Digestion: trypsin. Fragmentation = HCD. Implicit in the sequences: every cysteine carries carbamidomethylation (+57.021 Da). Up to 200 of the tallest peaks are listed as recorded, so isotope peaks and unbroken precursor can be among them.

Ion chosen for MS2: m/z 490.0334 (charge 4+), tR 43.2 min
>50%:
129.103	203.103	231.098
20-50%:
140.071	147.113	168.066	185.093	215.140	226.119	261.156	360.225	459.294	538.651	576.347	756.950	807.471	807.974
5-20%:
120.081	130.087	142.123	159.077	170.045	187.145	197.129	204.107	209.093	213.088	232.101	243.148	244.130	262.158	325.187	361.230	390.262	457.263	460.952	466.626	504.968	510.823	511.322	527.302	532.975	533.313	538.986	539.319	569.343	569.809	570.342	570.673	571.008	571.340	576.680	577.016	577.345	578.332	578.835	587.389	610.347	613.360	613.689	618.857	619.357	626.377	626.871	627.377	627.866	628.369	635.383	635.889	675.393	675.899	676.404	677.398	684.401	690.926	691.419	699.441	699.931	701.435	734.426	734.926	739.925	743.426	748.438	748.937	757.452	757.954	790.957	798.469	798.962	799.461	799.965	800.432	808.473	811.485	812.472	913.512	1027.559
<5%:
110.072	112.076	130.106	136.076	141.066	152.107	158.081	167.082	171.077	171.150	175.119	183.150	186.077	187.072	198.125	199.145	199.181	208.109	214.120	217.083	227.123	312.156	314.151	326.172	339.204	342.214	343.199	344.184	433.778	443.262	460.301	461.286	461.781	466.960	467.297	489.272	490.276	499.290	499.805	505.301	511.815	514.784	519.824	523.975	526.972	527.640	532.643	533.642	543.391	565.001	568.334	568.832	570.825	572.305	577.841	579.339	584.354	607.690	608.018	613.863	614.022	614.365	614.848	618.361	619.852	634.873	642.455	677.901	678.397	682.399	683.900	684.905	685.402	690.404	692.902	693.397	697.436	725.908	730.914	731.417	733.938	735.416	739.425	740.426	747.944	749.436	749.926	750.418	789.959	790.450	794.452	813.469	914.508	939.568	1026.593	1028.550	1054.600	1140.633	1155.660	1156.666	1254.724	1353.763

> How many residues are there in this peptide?
17 residues long.

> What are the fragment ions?
147.11: y(1), 261.16: y(2), 360.23: y(3), 459.29: y(4), 587.39: y(5), 701.44: y(6), 635.38: y(11)²⁺, 699.44: y(12)²⁺, 466.63: y(12)³⁺, 756.95: y(13)²⁺, 504.97: y(13)³⁺, 807.47: y(14)²⁺, 538.65: y(14)³⁺, 576.35: y(15)³⁺, 231.10: b(2), 344.18: b(3), 572.31: b(10)²⁺, 129.10: y(1)-H2O, 130.09: y(1)-NH3, 243.15: y(2)-H2O, 244.13: y(2)-NH3, 342.21: y(3)-H2O, 343.20: y(3)-NH3, 684.40: y(6)-NH3, 626.38: y(11)-H2O²⁺, 626.87: y(11)-NH3²⁺, 690.93: y(12)-NH3²⁺, 747.94: y(13)-H2O²⁺, 748.44: y(13)-NH3²⁺, 798.47: y(14)-H2O²⁺, 798.96: y(14)-NH3²⁺, 213.09: b(2)-H2O, 326.17: b(3)-H2O, 790.45: b(14)-H2O²⁺, 203.10: a(2), 159.08: internal GE-CO, 171.15: internal VV-CO, 187.07: internal GE, 187.15: internal IT-CO, 197.13: internal IT-H2O, 199.15: internal VV, 214.12: internal VN, 215.14: internal IT, 217.08: internal TD, 130.11: y(1)-H2O 13C, 204.11: a(2) 13C, 232.10: b(2) 13C, 262.16: y(2) 13C, 361.23: y(3) 13C, 460.30: y(4) 13C, 466.96: y(12)³⁺ 13C, 467.30: y(12)³⁺ 13C2, 505.30: y(13)³⁺ 13C, 538.99: y(14)³⁺ 13C, 539.32: y(14)³⁺ 13C2, 576.68: y(15)³⁺ 13C, 577.02: y(15)³⁺ 13C2, 577.35: y(15)³⁺ 13C3, 627.38: y(11)-NH3²⁺ 13C, 635.89: y(11)²⁺ 13C, 685.40: y(6)-NH3 13C, 748.94: y(13)-NH3²⁺ 13C, 749.44: y(13)-NH3²⁺ 13C2, 757.45: y(13)²⁺ 13C, 757.95: y(13)²⁺ 13C2, 790.96: b(14)-H2O²⁺ 13C, 799.46: y(14)-NH3²⁺ 13C, 799.97: y(14)-NH3²⁺ 13C2, 807.97: y(14)²⁺ 13C, 808.47: y(14)²⁺ 13C2

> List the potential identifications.
TEITDKLRGEINKVVNK
Conf.: 99%
Could also be: none found

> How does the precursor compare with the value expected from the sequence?
The calculated m/z equals 490.0324; accordingly, the error equals +2.1 ppm.

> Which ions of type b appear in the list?
b2, b3 and b10.

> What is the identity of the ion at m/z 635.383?
For m/z 635.383, the assignment is y(11)²⁺: the last 11 residues (LRGEINKVVNK), charge 2+.